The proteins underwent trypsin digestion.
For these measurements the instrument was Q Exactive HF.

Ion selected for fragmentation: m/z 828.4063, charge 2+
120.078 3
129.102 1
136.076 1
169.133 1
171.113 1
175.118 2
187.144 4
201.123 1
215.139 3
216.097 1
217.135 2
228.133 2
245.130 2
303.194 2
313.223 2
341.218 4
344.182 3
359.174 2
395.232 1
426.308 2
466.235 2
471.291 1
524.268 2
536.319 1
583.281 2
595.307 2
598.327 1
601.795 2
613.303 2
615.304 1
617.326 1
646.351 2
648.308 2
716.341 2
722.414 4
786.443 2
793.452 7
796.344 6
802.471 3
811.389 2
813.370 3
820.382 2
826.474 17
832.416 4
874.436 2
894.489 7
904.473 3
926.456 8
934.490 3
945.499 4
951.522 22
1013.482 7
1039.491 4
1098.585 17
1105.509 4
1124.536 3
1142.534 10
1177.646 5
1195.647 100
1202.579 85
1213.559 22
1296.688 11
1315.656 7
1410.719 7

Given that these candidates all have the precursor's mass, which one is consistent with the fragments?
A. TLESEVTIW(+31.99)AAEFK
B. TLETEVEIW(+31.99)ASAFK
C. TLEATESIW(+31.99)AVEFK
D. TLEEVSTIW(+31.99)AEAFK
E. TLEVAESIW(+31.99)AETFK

E (TLEVAESIW(+31.99)AETFK).

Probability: 0.90
Annotated peaks:
1213.56	y10
1142.53	y9
926.46	y7
1013.48	y8
796.34	y6-NH3
187.14	a2
1124.54	y9-H2O
215.14	b2
344.18	b3
813.37	y6
120.08	F immonium
595.31	y5
524.27	y4
648.31	y11-NH3++
395.23	y3
129.10	y1-H2O